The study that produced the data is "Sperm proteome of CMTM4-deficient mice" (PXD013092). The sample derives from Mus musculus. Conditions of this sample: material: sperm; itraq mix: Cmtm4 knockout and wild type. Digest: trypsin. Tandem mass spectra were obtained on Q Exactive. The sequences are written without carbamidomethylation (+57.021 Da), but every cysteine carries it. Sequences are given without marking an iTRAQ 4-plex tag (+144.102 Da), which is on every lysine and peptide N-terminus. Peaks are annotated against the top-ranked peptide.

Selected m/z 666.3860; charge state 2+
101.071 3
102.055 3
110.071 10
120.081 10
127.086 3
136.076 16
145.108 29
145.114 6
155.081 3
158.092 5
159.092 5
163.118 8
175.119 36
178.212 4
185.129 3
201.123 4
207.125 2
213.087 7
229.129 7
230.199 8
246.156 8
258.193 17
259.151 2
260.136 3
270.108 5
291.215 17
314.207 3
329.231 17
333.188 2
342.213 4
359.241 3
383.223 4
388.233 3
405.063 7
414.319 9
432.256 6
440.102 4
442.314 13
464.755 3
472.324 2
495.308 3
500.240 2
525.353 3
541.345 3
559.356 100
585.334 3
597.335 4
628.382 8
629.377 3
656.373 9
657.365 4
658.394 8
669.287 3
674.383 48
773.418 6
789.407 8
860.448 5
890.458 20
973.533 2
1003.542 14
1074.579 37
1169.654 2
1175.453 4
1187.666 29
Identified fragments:
175.119  y1
246.156  y2
359.241  y3
472.324  y4
559.356  y5
674.383  y6
789.407  y7
890.458  y8
1003.542  y9
1074.579  y10
258.193  b1
329.231  b2
442.314  b3
658.394  b5
773.418  b6
860.448  b7
973.533  b8
158.092  y1-NH3
229.129  y2-NH3
342.213  y3-NH3
541.345  y5-H2O
656.373  y6-H2O
525.353  b4-H2O
230.199  a1
414.319  a3
185.129  internal-AL
201.123  internal-SL
314.207  internal-SLI
145.108  whole tag
Shortlist:
1) IALTDN[+0.9840]SLIAR (prob. 99%)
Modified residues: deamidation on N6 | Error: -0.3 ppm | Explained intensity: 68% | Cleavages seen: 10 of 10 | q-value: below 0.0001 | Protein match: Large ribosomal subunit protein uL30 (Rpl7, P14148) | Residues: 189-199 | Residues the ladder does not order: none